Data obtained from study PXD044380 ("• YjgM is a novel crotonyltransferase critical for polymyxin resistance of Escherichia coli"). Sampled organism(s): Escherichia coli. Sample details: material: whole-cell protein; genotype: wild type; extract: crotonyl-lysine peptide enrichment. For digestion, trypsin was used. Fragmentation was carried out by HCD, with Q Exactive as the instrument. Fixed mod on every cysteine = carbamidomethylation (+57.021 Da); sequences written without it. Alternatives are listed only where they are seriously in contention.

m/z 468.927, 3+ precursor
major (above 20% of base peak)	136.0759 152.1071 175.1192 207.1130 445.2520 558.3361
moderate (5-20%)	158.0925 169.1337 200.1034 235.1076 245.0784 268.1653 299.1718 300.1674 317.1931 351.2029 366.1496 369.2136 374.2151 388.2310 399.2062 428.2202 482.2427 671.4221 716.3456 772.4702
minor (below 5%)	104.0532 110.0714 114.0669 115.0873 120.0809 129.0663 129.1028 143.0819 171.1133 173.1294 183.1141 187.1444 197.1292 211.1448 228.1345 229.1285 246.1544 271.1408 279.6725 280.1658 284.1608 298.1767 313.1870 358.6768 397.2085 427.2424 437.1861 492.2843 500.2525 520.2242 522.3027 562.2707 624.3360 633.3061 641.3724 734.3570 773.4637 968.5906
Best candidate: AYMAK[+68.0262]TLLGAAAR (secure, 99%)
Chemical formula: C63H105N17O17S | Calculated monoisotopic mass: 1403.7595 Da | Share of listed intensity explained: 68% | Bonds covered: 11 of 12 | Observed mass: 1403.759 Da | Residues the ladder does not order: A1-Y2
Fragment assignments: {"104.0532": "imm(M)", "115.0873": "int AA-CO", "129.0663": "int GA", "136.0759": "imm(Y)", "143.0819": "int AA", "158.0925": "y1-NH3", "171.1133": "int LG", "175.1192": "y1", "200.1034": "int GAA", "207.1130": "a2", "229.1285": "y2-NH3", "235.1076": "b2", "246.1544": "y2", "268.1653": "int AK[+68.0262]", "271.1408": "int GAAA", "279.6725": "y6++", "280.1658": "int K[+68.0262]T-H2O", "298.1767": "int K[+68.0262]T", "300.1674": "y3-NH3", "313.1870": "int LGAA", "317.1931": "y3", "351.2029": "int AK[+68.0262]T-H2O", "358.6768": "b6-H2O++", "366.1496": "b3", "369.2136": "int AK[+68.0262]T", "388.2310": "y4", "399.2062": "int MAK[+68.0262]", "437.1861": "b4", "445.2520": "y5", "500.2525": "int MAK[+68.0262]T", "558.3361": "y6", "562.2707": "int YMAK[+68.0262]", "633.3061": "b5", "671.4221": "y7", "716.3456": "b6-H2O", "734.3570": "b6", "772.4702": "y8", "968.5906": "y9"}